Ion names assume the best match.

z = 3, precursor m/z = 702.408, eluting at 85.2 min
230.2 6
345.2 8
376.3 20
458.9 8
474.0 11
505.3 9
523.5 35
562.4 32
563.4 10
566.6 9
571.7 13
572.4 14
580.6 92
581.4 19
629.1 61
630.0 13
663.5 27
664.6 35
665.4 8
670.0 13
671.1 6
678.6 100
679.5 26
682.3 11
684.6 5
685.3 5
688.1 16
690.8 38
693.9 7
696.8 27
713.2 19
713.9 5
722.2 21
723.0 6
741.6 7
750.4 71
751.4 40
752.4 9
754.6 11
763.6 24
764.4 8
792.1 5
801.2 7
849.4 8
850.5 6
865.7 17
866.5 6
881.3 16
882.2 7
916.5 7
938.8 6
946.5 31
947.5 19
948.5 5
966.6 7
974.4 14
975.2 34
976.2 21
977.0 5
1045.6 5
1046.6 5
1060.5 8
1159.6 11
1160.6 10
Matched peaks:
376.3: y1+
505.3: y2+
562.4: y3+
663.5: y4+
750.4: y5+
849.4: y6+
946.5: y7+
474.0: y7++
1060.5: y8+
881.3: y12++
345.2: b1+
458.9: b4++
1045.6: b5+
523.5: b5++
1159.6: b6+
580.6: b6++
629.1: b7++
678.6: b8++
722.2: b9++
801.2: b11++
865.7: b12++
713.2: b9-H2O++
763.6: b10-H2O++
792.1: b11-H2O++
696.8: precursor-H2O+++
563.4: y3+ iso1
751.4: y5+ iso1
850.5: y6+ iso1
947.5: y7+ iso1
Match: [+229.1629]-DK[+229.1629]ITENPVSTGEK[+229.1629] (99%)
Molecular formula: C83[13C]12H160N19[15N]3O30
Monoisotopic mass: 2104.1984 Da
Bonds covered: 10 of 12
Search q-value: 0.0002
Protein match: ICOS ligand (ICOSLG, O75144)
Neutral mass: 2104.202 Da
Stretches of unproven order: K2-T4

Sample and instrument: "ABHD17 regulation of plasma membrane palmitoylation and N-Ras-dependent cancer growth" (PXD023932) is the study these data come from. organism=Homo sapiens. The sample: strain: OCI-AML3; material: cells. Protein digestion was performed with trypsin. Note that fragmentation was by CID. Fragment tolerance: 0.5 m/z.